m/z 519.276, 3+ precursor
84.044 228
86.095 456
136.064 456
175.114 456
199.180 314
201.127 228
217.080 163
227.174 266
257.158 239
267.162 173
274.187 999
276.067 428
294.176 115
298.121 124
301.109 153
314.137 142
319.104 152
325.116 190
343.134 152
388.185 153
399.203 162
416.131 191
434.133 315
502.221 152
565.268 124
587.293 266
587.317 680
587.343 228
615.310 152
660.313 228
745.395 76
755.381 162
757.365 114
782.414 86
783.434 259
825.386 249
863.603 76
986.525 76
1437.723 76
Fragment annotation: 274.187 [y2 +VR] | 587.317 [y5 +PTD] | 783.434 [y7 +PV] | 227.174 [b2 +LL] | 257.158 [y2-NH3] | 755.381 [b7-H2O] | 199.180 [a2] | 314.137 [int PTD] | 319.104 [int GTC[+57.0215]] | 434.133 [int GTC[+57.0215]D] | 86.095 [L/I immonium]
Peptide call: LLGTC[+57.0215]DIPVPTDVR
Posterior probability: 0.90
Lower-ranked matches: none close
Modified residues: carbamidomethylation on C5
Monoisotopic mass: 1554.8076 Da
Intensity explained: 43%
Bond coverage: 4 of 13
Precursor neutral mass: 1554.806 Da
Residues whose order the peaks leave open: G3-I7, P8-V9, P10-D12, V13-R14

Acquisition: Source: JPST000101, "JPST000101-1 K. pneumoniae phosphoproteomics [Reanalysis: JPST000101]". Sample from Klebsiella pneumoniae. Recorded for this sample: extract: phosphopeptide enrichment. Proteolysis: trypsin. Note that the instrument was TripleTOF 5600.